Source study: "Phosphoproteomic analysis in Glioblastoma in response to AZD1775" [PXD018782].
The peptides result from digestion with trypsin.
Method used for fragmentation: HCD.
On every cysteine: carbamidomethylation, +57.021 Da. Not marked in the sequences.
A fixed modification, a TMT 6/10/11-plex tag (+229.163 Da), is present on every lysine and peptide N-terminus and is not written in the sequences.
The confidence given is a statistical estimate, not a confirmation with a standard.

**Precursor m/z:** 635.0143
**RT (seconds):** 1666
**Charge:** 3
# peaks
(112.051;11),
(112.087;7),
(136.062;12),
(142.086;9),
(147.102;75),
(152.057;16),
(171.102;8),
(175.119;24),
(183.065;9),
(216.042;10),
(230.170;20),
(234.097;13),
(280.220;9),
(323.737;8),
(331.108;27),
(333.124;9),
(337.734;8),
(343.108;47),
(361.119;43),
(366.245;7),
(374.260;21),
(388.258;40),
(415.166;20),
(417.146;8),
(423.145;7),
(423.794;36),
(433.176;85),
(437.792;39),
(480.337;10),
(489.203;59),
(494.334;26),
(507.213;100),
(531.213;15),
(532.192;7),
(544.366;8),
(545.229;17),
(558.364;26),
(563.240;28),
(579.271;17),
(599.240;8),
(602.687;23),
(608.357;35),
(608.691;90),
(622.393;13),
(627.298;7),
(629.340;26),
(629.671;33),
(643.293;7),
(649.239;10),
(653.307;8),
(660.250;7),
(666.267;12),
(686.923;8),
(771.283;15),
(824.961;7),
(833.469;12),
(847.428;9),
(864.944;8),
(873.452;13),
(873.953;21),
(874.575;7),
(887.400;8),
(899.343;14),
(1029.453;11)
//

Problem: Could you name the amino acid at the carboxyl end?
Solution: It is arginine (R).

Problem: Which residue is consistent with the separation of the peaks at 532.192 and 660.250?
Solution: The spacing comes out at 128.058. That corresponds to glutamine (Q), residue mass 128.059.

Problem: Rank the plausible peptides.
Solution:
#1 KSTVLQQQY[Phospho]NR: 99%

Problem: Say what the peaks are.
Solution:
mz,ion
388.258,b3++
437.792,b4++
629.671,p-NH3+++ 13C
494.334,b5++
629.340,p-NH3+++
558.364,b6++
175.119,y1
230.170,intact tag
771.283,y5-NH3
899.343,y6-NH3
622.393,b7++
1029.453,y7
216.042,Imm-Y(ph)
337.734,b2++
660.250,y4
532.192,y3
112.087,Imm-R-NH3
874.575,b4

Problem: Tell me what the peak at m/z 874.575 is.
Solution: The ion b4 accounts for m/z 874.575: the first 4 residues (KSTV), charge 1+.